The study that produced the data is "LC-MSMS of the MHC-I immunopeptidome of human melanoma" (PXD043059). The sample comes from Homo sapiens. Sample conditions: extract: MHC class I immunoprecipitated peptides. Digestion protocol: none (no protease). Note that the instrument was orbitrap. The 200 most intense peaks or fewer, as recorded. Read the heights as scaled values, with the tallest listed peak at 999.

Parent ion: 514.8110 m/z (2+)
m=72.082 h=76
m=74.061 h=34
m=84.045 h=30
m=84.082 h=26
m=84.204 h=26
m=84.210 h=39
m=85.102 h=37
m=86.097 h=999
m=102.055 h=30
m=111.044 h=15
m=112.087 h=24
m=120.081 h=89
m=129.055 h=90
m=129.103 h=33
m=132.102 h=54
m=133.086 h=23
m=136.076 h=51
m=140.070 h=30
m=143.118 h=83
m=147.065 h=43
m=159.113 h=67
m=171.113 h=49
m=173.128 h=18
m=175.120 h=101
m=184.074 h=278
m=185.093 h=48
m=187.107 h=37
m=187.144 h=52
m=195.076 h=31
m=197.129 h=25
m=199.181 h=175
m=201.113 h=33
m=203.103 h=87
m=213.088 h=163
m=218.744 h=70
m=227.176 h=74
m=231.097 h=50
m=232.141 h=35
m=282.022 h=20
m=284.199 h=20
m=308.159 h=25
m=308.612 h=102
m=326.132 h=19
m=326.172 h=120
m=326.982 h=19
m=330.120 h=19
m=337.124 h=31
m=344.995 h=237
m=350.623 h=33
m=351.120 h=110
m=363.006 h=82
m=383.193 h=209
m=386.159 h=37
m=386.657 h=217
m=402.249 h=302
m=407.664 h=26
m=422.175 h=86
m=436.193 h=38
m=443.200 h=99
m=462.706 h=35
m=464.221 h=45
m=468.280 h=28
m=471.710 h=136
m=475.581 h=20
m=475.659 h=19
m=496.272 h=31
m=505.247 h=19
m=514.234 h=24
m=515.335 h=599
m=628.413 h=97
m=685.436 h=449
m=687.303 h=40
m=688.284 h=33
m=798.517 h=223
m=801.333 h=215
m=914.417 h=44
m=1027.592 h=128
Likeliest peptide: ETLGIIGLGR - 99%
Calculated mass: 1027.6026 Da | Mass error: +4.7 ppm | Matched intensity: 47% | Cleavages seen: 6 of 9 | Protein match: C-terminal-binding protein 1 (CTBP1, Q13363) | Protein positions: 175-184 | Stretches of unproven order: E1-T2, G7-L8
Peaks accounted for:
175.120  y1+
232.141  y2+
402.249  y4+
628.413  y6+
685.436  y7+
798.517  y8+
231.097  b2+
213.088  b2-H2O+
326.172  b3-H2O+
383.193  b4-H2O+
496.272  b5-H2O+
102.055  a1+
203.103  a2+
143.118  internal LG-CO
171.113  internal LG
199.181  internal II-CO
227.176  internal II
284.199  internal LGI
74.061  immonium T
84.045  immonium E-H2O
86.097  immonium L/I
112.087  immonium R-NH3